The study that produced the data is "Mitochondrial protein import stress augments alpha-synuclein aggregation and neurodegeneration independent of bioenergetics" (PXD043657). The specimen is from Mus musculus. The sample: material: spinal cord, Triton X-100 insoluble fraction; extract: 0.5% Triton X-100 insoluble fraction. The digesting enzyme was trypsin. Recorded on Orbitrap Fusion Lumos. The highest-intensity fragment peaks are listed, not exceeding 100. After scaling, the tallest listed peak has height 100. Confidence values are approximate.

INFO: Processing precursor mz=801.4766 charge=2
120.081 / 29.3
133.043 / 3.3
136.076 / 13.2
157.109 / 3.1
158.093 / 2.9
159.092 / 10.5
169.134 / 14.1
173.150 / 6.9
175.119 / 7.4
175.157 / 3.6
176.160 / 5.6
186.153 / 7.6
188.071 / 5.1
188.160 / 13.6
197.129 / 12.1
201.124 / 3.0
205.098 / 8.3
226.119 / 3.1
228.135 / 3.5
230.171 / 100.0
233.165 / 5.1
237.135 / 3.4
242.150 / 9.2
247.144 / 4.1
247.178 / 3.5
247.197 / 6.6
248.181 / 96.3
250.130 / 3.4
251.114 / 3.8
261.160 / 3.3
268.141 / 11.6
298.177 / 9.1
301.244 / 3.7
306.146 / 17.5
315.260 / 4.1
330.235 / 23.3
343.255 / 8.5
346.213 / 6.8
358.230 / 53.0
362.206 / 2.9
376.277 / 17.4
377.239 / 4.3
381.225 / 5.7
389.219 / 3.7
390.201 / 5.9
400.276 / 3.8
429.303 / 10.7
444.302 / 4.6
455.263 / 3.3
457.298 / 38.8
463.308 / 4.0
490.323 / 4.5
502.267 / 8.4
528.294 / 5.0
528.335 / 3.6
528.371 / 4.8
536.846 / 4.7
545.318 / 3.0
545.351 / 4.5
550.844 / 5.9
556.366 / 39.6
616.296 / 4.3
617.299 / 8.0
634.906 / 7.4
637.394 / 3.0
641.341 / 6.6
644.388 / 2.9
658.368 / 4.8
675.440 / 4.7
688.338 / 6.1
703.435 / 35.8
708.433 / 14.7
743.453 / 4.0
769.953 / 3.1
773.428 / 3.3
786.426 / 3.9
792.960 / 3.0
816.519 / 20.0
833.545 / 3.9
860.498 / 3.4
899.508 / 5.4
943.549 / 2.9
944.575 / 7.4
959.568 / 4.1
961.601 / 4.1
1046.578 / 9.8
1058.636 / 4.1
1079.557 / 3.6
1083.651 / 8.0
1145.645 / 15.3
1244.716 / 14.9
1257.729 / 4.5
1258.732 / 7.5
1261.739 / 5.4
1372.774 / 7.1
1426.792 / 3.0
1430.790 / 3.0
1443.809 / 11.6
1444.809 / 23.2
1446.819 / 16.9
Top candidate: (tmt)-QVVFLQRPVTW [very high, 99%]
Elemental formula: C74[13C]4H121N18[15N]O17; Calculated monoisotopic mass: 1600.9292 Da; Precursor mass error: +5.9 ppm; Share of listed intensity explained: 50%; Neutral mass: 1600.939 Da
Fragment annotation: F immonium = 120.08 | W immonium = 159.09 | y1 = 205.10 | tag ion = 230.17 | internal-PVT = 298.18 | y2 = 306.15 | a1 = 330.24 | internal-VVF = 346.21 | b1 = 358.23 | internal-FLQ = 389.22 | a2 = 429.30 | b2 = 457.30 | y4 = 502.27 | a3 = 528.37 | internal-FLQR = 545.32 | b7 2+ = 550.84 | b3 = 556.37 | y5-NH3 = 641.34 | y5 = 658.37 | a4 = 675.44 | b4 = 703.44 | y6 = 786.43 | precursor-NH3 2+ = 792.96 | b5 = 816.52 | y7 = 899.51 | b6 = 944.58 | y8 = 1046.58 | b7-NH3 = 1083.65 | y9 = 1145.65 | y10 = 1244.72